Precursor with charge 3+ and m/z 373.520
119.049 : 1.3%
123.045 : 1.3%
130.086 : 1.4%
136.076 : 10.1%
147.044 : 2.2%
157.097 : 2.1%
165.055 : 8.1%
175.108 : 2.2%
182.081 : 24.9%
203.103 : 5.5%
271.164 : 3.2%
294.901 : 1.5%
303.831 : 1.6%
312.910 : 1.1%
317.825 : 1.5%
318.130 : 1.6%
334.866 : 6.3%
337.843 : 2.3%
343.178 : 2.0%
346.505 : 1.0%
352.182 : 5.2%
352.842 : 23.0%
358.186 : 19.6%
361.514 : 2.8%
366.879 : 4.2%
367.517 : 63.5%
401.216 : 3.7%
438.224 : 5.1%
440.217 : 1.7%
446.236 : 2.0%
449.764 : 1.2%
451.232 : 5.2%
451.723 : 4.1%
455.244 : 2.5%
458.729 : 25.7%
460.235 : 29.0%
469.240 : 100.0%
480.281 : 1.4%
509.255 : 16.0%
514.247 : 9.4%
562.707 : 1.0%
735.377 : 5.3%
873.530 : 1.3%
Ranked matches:
* TTDKRTSFY (confident, 99%)
PTMs: none | Elemental formula: C49H75N13O17 | Theoretical neutral mass: 1117.5404 Da | Intensity explained: 68% | From protein: Ras association domain-containing protein 5 (RASSF5, Q8WWW0) | Location: 273-281 | Order taken from the database: K4-F8
Ion assignments:
imm Y	136.076
a(2)	175.108
y(1)	182.081
b(2)	203.103
b(3)	318.130
precursor-H2O+++	367.517
y(6)++	401.216
y(7)++	458.729
b(8)-H2O++	460.235
b(8)++	469.240
y(8)++	509.255

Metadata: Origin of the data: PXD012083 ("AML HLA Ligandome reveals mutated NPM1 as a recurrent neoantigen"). The sample under study is from Homo sapiens. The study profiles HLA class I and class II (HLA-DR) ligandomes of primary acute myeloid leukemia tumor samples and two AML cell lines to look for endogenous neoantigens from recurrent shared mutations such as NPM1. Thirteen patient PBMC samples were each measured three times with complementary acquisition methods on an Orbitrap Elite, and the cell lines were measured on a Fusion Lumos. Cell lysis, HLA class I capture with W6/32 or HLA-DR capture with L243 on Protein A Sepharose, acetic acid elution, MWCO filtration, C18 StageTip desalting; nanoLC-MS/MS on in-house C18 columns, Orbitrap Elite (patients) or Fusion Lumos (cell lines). Conditions of this sample: material: peripheral blood mononuclear cells; clinical group: acute myeloid leukemia; extract: HLA-bound peptides (immunoprecipitation). Data were acquired on peptides that had not been treated with a protease. The data were collected using CID fragmentation.